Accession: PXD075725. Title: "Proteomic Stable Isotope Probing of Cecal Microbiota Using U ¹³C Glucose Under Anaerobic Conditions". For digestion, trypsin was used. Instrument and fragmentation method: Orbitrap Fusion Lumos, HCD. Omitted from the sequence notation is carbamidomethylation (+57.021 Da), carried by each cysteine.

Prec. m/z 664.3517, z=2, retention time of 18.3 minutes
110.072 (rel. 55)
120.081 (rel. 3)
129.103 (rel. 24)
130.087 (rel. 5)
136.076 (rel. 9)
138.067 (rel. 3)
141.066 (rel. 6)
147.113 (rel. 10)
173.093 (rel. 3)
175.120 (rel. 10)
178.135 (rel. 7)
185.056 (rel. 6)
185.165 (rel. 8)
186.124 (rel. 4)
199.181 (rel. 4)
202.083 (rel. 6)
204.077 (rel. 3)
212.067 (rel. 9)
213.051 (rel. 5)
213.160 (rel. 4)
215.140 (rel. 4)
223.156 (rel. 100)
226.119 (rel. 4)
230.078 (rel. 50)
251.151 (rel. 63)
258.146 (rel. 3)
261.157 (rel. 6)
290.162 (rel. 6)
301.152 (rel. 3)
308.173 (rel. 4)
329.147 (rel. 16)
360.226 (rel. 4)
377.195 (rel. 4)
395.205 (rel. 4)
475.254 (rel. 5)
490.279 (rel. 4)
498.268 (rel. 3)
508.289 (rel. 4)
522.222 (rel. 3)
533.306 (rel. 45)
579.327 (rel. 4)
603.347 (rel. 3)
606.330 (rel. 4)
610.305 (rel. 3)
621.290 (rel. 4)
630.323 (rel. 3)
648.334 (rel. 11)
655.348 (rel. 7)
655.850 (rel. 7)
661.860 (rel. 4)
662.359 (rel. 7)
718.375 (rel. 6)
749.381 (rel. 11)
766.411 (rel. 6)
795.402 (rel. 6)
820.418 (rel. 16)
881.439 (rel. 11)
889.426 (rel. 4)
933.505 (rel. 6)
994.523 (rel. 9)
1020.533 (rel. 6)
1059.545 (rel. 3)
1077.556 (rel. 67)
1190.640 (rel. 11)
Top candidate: HIGSLATN[Deamidated]GITSR
P(correct): 99%
PTMs: deamidation on N8
Chemical formula: C55H94N18O20
Calculated monoisotopic mass: 1326.6892 Da
Mass error: -0.2 ppm
Explained intensity: 63%
Bond coverage: 9 of 12
Measured neutral mass: 1326.689 Da
Stretches of unproven order: G9-S12
Peak labels: imm. H = 110.072, internal AT = 173.093, y1 = 175.120, internal IT = 215.140, a2 = 223.156, b2 = 251.151, internal IGS = 258.146, b3 = 308.173, b4-H2O = 377.195, b4 = 395.205, b5-H2O = 490.279, b5 = 508.289, y5 = 533.306, b6 = 579.327, y6-H2O = 630.323, y6 = 648.334, prec-H2O++ = 655.348, prec-H2O++ isotope = 655.850, b7-H2O = 662.359, y7 = 749.381, b8 = 795.402, y8 = 820.418, y9 = 933.505, y10 = 1020.533, y11-H2O = 1059.545, y11 = 1077.556, y12 = 1190.640